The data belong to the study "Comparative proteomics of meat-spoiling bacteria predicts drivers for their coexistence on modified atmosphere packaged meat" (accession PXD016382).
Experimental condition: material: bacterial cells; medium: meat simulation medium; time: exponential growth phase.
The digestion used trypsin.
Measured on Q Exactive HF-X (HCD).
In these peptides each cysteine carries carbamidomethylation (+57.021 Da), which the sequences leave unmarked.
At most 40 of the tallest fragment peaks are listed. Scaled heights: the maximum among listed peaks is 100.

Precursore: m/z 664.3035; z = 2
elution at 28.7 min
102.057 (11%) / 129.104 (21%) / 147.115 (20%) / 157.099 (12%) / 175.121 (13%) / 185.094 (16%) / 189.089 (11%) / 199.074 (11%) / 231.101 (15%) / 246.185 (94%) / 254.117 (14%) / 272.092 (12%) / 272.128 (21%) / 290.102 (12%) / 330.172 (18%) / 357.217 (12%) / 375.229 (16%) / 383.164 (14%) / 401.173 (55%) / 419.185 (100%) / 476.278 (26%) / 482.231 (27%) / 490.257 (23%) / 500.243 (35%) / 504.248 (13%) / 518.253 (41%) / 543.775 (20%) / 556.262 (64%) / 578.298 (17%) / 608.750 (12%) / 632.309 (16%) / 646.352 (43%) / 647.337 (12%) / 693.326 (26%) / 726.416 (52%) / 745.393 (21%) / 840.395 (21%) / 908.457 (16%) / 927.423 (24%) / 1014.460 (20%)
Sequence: ESPSSFN(+0.98)SQTSR (99%)
Calculated mass: 1326.5688 Da
Mass error: +17.8 ppm
Cleavages seen: 7 of 11
Measured neutral mass: 1326.592 Da
Order not fixed by the main ion series: E1-S2, S8-S11
Assigned peaks:
ion	m/z
a1	102.057
y1	175.121
a2	189.089
b2-H2O	199.074
int(SPS-H2O)	254.117
int(SPS)	272.128
b4-H2O	383.164
b4	401.173
y10++	556.262
y5	578.298
y6	693.326
y7	840.395
y8	927.423
y9	1014.460